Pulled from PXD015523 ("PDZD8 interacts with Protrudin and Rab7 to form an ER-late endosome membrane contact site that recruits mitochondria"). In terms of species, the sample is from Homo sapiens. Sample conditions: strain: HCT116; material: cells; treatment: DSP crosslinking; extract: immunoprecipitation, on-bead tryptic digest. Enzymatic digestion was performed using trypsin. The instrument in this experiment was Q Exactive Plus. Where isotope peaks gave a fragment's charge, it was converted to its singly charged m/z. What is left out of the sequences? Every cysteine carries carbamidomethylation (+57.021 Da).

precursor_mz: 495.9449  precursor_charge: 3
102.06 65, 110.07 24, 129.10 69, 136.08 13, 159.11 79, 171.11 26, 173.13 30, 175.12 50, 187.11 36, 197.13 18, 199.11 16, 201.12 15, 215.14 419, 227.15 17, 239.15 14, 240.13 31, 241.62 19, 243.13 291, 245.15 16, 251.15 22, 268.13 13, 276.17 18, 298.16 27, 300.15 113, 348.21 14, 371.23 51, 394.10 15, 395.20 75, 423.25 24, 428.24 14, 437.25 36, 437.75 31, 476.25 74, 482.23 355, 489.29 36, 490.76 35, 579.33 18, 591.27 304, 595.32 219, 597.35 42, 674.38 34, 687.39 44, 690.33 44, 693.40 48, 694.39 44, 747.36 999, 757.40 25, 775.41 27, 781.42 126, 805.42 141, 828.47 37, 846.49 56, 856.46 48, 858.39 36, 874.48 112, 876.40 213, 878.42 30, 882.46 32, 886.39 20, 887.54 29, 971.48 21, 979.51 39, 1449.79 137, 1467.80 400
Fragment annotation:
m/z 110.07: immonium H
m/z 136.08: immonium Y
m/z 175.12: y1
m/z 239.15: b2-H2O
m/z 240.13: b2-NH3
m/z 241.62: y4++
m/z 245.15: b4-H2O++
m/z 298.16: y5++
m/z 395.20: y3
m/z 437.25: b8-H2O++
m/z 437.75: b8-NH3++
m/z 482.23: y4
m/z 489.29: b4-H2O
m/z 595.32: y5
m/z 687.39: b6-H2O
m/z 694.39: y6
m/z 775.41: b7-NH3
m/z 781.42: y7
m/z 874.48: b8-NH3
m/z 882.46: y8
m/z 979.51: y9
Best hit: QKIHPTSVISGYR
Chance of being right: 99%
Modifications: none
Chemical formula: C66H108N20O19
Monoisotopic mass: 1484.8100 Da
Precursor error: +2.0 ppm
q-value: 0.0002
Source protein: T-complex protein 1 subunit alpha (TCP1, P17987)
Residues: 110-122
Taxon: Homo sapiens
Precursor neutral mass: 1484.813 Da
Order not fixed by the main ion series: Q1-H4, G11-Y12